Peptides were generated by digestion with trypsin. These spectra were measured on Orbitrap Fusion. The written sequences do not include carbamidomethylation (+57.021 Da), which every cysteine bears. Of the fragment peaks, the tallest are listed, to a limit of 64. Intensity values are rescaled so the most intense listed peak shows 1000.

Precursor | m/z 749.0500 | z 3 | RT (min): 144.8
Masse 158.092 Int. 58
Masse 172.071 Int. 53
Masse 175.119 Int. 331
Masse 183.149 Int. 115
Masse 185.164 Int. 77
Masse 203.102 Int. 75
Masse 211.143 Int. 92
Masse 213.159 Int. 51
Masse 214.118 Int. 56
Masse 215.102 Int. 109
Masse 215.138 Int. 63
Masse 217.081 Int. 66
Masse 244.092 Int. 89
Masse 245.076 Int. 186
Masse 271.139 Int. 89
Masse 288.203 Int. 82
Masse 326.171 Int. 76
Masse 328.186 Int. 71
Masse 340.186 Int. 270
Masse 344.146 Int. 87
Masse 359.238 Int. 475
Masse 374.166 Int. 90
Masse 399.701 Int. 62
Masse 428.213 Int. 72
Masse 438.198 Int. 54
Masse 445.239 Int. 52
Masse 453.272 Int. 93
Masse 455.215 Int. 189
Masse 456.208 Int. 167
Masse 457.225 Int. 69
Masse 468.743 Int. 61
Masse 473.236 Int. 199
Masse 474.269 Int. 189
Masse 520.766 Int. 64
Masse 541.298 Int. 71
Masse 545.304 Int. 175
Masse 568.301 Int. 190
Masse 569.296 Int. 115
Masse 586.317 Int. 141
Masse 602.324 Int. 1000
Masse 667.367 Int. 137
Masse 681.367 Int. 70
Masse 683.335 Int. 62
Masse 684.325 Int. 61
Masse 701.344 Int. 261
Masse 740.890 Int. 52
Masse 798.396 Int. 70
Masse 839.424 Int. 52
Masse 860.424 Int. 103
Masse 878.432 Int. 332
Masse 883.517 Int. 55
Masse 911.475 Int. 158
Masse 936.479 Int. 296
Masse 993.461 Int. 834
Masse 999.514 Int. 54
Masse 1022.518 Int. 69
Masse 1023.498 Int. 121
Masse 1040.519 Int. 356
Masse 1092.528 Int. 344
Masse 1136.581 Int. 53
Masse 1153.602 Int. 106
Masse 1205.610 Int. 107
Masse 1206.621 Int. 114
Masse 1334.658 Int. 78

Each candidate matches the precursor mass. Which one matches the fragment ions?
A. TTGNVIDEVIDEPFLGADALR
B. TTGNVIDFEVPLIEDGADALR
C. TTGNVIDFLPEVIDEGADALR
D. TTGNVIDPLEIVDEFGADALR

Chosen: D (TTGNVIDPLEIVDEFGADALR). How many b and y ions match? 12 for A, 12 for B, 12 for C and 21 for D.

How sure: very high
Fragment annotation:
m/z 158.092: y1-NH3
m/z 172.071: internal GN
m/z 175.119: y1
m/z 183.149: internal PL-CO
m/z 185.164: internal VI-CO
m/z 203.102: b2
m/z 211.143: internal PL
m/z 213.159: internal VI
m/z 214.118: internal NV
m/z 215.102: internal VD
m/z 217.081: internal DE-CO
m/z 244.092: internal GAD
m/z 245.076: internal DE
m/z 271.139: internal GNV
m/z 288.203: y2
m/z 326.171: internal IDP
m/z 328.186: internal VID
m/z 340.186: internal PLE
m/z 344.146: internal VDE
m/z 359.238: y3
m/z 374.166: b4
m/z 445.239: a5
m/z 453.272: internal PLEI
m/z 455.215: internal DPLE
m/z 456.208: b5-NH3
m/z 457.225: internal EIVD
m/z 473.236: b5
m/z 474.269: y4
m/z 545.304: y5
m/z 568.301: b6-H2O
m/z 569.296: b6-NH3
m/z 586.317: b6
m/z 602.324: y6
m/z 667.367: internal PLEIVD
m/z 683.335: b7-H2O
m/z 684.325: b7-NH3
m/z 701.344: b7
m/z 798.396: b8
m/z 860.424: y8-H2O
m/z 878.432: y8
m/z 911.475: b9
m/z 936.479: y17²⁺
m/z 993.461: y9
m/z 1022.518: b10-H2O
m/z 1023.498: b10-NH3
m/z 1040.519: b10
m/z 1092.528: y10
m/z 1136.581: b11-NH3
m/z 1153.602: b11
m/z 1205.610: y11
m/z 1206.621: y11 iso1
m/z 1334.658: y12